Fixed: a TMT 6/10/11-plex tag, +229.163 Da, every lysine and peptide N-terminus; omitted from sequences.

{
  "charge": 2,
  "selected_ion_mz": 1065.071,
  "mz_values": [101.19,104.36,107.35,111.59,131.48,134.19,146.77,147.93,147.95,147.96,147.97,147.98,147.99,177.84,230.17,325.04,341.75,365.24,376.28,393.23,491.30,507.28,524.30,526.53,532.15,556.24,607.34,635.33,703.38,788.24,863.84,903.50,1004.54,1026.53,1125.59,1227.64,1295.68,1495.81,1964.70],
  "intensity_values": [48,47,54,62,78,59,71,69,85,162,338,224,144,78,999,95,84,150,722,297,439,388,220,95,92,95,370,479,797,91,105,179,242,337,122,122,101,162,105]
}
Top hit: YNQPFFVTSLPDDK (prob. 0.99)
Mods: only the fixed ones; Calculated monoisotopic mass: 2128.1247 Da; Share of listed intensity explained: 66%; Bonds covered: 9 of 13; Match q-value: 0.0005; Taxon: Canis lupus; Residues whose order the peaks leave open: P4-F6, S9-L10, P11-D12
Identified fragments: whole tag = 230.17; a1 = 365.24; y1 = 376.28; b1 = 393.23; y2 = 491.30; b2 = 507.28; a3 = 607.34; b3 = 635.33; y4 = 703.38; y6 = 903.50; y7 = 1004.54; b6 = 1026.53; b7 = 1125.59

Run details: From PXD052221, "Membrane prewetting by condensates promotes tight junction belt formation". Derived from Canis lupus familiaris. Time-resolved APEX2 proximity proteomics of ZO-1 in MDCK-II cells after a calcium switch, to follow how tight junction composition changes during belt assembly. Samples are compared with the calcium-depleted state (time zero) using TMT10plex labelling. Sample details: strain: MDCK-II. Proteins were cut into peptides with trypsin. Acquisition was done on Orbitrap Fusion Lumos.